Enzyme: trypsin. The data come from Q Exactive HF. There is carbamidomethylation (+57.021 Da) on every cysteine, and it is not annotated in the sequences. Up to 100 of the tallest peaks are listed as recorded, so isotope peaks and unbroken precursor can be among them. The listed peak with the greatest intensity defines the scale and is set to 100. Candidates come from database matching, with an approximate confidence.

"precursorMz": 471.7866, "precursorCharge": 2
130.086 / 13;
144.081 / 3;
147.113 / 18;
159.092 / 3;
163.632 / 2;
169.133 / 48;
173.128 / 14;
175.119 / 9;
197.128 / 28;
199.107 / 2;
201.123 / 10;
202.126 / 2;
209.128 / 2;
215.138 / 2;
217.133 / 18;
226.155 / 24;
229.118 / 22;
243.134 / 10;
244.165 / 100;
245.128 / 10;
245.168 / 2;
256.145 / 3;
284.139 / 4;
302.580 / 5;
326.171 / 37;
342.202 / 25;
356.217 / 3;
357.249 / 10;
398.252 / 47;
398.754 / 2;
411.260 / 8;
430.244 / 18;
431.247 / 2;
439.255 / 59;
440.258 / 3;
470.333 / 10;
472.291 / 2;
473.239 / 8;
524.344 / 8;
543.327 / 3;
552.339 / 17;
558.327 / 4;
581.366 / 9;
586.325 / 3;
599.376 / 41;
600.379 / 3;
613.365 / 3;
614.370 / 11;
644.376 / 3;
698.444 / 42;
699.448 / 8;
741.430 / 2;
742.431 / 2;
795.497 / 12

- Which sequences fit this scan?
  FPVELLPK
Estimated probability: 99%

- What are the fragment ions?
  130.086 y1-NH3+ | 147.113 y1+ | 169.133 int PV-CO | 197.128 int PV | 201.123 int VE-CO | 202.126 int VE-CO 13C | 215.138 int EL-CO | 217.133 a2+ | 226.155 y2-H2O+ | 229.118 int VE | 243.134 int EL | 244.165 y2+ | 245.128 b2+ | 245.168 y2+ 13C | 326.171 int PVE | 342.202 int VEL | 356.217 int ELL | 357.249 y3+ | 398.252 y7++ | 398.754 y7++ 13C | 439.255 int PVEL | 440.258 int PVEL 13C | 552.339 int PVELL | 558.327 a5+ | 581.366 y5-H2O+ | 586.325 b5+ | 599.376 y5+ | 600.379 y5+ 13C | 698.444 y6+ | 699.448 y6+ 13C | 795.497 y7+

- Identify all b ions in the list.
  b2 and b5.

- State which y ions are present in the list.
  y1, y2, y3, y5, y6 and y7.